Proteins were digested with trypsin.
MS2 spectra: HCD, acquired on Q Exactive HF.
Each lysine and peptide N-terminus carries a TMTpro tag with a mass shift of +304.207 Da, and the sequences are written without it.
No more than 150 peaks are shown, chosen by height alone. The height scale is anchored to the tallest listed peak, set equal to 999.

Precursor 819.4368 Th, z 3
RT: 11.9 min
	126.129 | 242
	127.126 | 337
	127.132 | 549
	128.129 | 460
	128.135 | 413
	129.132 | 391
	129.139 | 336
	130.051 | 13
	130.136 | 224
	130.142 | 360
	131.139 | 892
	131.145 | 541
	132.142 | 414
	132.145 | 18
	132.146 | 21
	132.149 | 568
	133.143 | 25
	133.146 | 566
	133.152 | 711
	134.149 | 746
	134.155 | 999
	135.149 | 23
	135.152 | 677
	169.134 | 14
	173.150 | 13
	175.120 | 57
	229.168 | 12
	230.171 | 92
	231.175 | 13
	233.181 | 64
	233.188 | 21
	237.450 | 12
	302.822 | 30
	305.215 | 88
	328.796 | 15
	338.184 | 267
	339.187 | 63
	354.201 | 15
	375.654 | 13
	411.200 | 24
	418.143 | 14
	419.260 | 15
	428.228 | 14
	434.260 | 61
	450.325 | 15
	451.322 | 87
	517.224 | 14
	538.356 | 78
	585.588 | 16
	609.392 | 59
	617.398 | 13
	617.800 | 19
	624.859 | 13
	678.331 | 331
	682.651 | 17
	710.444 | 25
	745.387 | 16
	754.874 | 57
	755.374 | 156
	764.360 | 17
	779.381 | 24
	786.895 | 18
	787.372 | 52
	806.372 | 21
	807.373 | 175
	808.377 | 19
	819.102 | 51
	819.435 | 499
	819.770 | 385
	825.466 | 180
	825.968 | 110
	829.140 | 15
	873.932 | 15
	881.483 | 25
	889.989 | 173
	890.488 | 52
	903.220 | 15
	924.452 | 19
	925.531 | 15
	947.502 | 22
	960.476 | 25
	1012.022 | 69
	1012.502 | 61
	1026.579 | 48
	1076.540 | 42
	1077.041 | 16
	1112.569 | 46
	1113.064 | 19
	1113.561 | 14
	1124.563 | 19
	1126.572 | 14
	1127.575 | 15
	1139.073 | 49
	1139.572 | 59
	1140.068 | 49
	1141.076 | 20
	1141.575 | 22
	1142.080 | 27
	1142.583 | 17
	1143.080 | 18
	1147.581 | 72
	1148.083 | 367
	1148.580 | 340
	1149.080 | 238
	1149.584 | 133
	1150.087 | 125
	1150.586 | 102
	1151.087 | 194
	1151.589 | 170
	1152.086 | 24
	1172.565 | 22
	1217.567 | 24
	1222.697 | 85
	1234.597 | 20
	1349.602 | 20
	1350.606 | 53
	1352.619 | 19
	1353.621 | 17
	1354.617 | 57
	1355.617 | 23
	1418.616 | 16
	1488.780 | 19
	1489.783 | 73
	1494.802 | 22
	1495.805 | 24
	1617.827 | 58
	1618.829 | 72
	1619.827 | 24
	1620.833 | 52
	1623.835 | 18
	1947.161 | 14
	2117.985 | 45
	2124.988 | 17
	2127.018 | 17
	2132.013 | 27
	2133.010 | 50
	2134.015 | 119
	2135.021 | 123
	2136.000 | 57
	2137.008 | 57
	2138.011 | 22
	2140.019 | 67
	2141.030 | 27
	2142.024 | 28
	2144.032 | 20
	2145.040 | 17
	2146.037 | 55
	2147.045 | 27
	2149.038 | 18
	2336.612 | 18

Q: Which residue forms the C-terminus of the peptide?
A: Lysine (K)

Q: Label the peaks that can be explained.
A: 126.129 reporter ion, 127.126 reporter ion, 127.132 reporter ion, 128.129 reporter ion, 128.135 reporter ion, 129.132 reporter ion, 129.139 reporter ion, 130.136 reporter ion, 130.142 reporter ion, 131.139 reporter ion, 131.145 reporter ion, 132.142 reporter ion, 132.145 reporter ion, 132.146 reporter ion, 132.149 reporter ion, 133.143 reporter ion, 133.146 reporter ion, 133.152 reporter ion, 134.149 reporter ion, 134.155 reporter ion, 135.149 reporter ion, 135.152 reporter ion, 305.215 intact tag, 428.228 int. PSSR, 434.260 b1, 451.322 y1, 538.356 y2, 609.392 y3, 617.800 b8^2, 678.331 b3, 710.444 y4, 779.381 a4, 807.373 b4, 808.377 b4+i, 819.435 parent^3, 819.770 parent^3+i, 825.466 y13^2, 825.968 y13^2+i, 873.932 b13^2, 889.989 y14^2, 890.488 y14^2+i, 924.452 b14^2, 925.531 y6, 947.502 y15^2, 1012.022 y16^2, 1026.579 y7, 1217.567 b8-NH3, 1222.697 y9, 1234.597 b8

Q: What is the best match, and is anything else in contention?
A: EEDEPSSRPVTSQTASK - 99%

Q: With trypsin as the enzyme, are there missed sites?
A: No missed sites.